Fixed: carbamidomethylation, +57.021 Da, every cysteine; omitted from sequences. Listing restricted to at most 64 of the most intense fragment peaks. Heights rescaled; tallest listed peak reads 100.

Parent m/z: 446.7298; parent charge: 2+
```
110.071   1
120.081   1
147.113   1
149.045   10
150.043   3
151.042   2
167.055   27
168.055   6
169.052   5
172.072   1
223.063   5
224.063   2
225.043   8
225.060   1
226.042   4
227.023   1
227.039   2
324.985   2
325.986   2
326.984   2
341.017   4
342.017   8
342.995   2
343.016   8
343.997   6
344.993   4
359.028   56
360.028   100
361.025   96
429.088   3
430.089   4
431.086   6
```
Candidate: none found
Neutral mass: 891.445 Da

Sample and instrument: The biological source of the sample is Phaffia rhodozyma. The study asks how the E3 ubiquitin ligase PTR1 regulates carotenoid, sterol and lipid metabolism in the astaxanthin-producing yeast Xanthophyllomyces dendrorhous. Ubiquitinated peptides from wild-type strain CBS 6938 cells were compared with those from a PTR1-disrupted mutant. Experimental condition: strain: CBS 6938; genotype: wild type; material: cells; time: 12 h culture; extract: K-ε-GG ubiquitin remnant peptide enrichment. Enzymatic digestion was performed using trypsin. Mass spectrometer Q Exactive HF-X, fragmentation HCD.